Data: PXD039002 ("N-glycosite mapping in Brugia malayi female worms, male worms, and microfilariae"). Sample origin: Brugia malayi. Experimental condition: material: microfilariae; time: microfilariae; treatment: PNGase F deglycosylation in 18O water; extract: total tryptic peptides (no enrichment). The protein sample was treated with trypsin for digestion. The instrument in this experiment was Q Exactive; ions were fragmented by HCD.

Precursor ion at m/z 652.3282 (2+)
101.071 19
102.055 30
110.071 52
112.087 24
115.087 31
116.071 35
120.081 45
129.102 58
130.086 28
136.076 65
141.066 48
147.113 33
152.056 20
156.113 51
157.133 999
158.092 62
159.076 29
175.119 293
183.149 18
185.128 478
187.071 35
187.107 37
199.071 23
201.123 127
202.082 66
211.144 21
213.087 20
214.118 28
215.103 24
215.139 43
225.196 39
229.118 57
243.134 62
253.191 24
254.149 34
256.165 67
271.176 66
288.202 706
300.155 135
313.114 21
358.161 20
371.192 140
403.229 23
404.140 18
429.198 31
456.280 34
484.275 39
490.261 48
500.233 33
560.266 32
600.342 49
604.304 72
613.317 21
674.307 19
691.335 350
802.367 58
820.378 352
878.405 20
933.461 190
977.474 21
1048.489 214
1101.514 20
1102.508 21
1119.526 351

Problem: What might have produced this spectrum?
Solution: AIADLESNSDIR, probability 0.99

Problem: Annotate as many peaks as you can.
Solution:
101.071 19 n/a
102.055 30 E immonium
110.071 52 n/a
112.087 24 R-NH3 immonium
115.087 31 n/a
116.071 35 n/a
120.081 45 n/a
129.102 58 n/a
130.086 28 n/a
136.076 65 n/a
141.066 48 n/a
147.113 33 n/a
152.056 20 n/a
156.113 51 n/a
157.133 999 a2
158.092 62 y1-NH3
159.076 29 AD-CO internal
175.119 293 y1
183.149 18 n/a
185.128 478 b2
187.071 35 AD internal
187.107 37 n/a
199.071 23 n/a
201.123 127 DL-CO internal
202.082 66 SN internal
211.144 21 n/a
213.087 20 n/a
214.118 28 n/a
215.103 24 n/a
215.139 43 LE-CO internal
225.196 39 n/a
229.118 57 DL internal
243.134 62 LE internal
253.191 24 n/a
254.149 34 n/a
256.165 67 b3
271.176 66 y2-NH3
288.202 706 y2
300.155 135 IAD internal
313.114 21 n/a
358.161 20 DLE internal
371.192 140 b4
403.229 23 y3
404.140 18 SNSD internal
429.198 31 ADLE internal
456.280 34 a5
484.275 39 b5
490.261 48 y4
500.233 33 n/a
560.266 32 y10^2
600.342 49 n/a
604.304 72 y5
613.317 21 b6
674.307 19 y6-NH3
691.335 350 y6
802.367 58 y7-H2O
820.378 352 y7
878.405 20 n/a
933.461 190 y8
977.474 21 n/a
1048.489 214 y9
1101.514 20 y10-H2O
1102.508 21 y10-NH3
1119.526 351 y10